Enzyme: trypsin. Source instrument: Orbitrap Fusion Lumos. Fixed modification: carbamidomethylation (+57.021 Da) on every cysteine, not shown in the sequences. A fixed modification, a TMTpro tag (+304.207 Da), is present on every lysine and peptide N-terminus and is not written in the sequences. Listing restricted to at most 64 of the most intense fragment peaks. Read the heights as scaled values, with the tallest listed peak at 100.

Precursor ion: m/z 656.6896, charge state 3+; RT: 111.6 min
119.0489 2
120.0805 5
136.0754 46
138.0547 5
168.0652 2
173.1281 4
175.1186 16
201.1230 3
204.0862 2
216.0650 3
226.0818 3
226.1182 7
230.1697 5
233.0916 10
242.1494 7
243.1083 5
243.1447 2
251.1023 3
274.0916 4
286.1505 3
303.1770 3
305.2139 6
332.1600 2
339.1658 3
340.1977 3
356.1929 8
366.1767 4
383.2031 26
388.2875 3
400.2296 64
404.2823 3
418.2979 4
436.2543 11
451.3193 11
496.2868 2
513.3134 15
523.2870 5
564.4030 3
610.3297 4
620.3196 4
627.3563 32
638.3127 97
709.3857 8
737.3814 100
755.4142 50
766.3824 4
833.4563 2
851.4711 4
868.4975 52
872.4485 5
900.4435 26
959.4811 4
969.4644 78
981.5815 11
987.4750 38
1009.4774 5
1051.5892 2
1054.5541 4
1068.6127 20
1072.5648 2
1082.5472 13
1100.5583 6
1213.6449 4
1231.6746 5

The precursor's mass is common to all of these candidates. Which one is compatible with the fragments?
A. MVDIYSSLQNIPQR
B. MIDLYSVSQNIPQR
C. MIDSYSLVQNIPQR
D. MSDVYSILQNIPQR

D, which is MSDVYSILQNIPQR. Matching the b and y ions to the spectrum gives 10 for A, 8 for B, 8 for C and 18 for D.

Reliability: 99%
Explained peaks: 136.0754 immonium Y; 173.1281 int. SI-CO; 175.1186 y1; 201.1230 int. SI; 226.1182 int. PQ; 233.0916 int. YS-H2O; 242.1494 int. LQ; 243.1083 int. QN; 251.1023 int. YS; 286.1505 y2-NH3; 303.1770 y2; 305.2139 cleaved tag; 356.1929 int. LQN; 383.2031 y3-NH3; 400.2296 y3; 436.2543 b1; 496.2868 y4-NH3; 513.3134 y4; 523.2870 b2; 627.3563 y5; 638.3127 b3; 709.3857 a4; 737.3814 b4; 755.4142 y6; 851.4711 y7-NH3; 868.4975 y7; 872.4485 a5; 900.4435 b5; 959.4811 a6; 969.4644 b6-H2O; 981.5815 y8; 987.4750 b6; 1051.5892 y9-NH3; 1068.6127 y9; 1072.5648 a7; 1082.5472 b7-H2O; 1100.5583 b7; 1213.6449 b8; 1231.6746 y10